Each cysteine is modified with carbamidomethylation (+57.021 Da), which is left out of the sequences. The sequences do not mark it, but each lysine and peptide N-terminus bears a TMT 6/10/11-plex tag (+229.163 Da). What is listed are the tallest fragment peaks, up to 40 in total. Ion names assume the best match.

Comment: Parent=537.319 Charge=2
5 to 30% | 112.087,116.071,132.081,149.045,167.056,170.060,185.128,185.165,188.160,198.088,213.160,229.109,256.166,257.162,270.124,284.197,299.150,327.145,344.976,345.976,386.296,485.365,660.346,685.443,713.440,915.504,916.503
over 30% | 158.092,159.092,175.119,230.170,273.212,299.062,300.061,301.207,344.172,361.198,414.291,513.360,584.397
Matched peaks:
112.087: Imm-R-NH3
158.092: y1-NH3
159.092: Imm-W
175.119: y1
185.165: internal LV-CO
213.160: internal LV
230.170: whole tag
273.212: a1
284.197: internal LVA
301.207: b1
344.172: y2-NH3
361.198: y2
386.296: a2
414.291: b2
485.365: a3
513.360: b3
584.397: b4
660.346: y5
685.443: a5
713.440: b5
Candidate: ALVAEWR
Conf.: secure
Also possible: none found
Modifications: only the fixed ones; Share of listed intensity explained: 72%; Protein: DNA damage-binding protein 1 (pic, Q9XYZ5); Residues: 484-490; Taxon: Drosophila melanogaster; Observed mass: 1072.623 Da; Residues the ladder does not order: none

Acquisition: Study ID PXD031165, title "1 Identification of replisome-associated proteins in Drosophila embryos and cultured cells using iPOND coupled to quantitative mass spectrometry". The sample was prepared from Drosophila melanogaster. Sample details: material: whole embryos; time: 3-5 h after egg laying (post-MZT); extract: iPOND streptavidin pull-down of EdU-labelled nascent chromatin; multiplexed conditions: EdU pulse and thymidine chase replicates. Digestion: trypsin. Spectra were acquired by HCD fragmentation.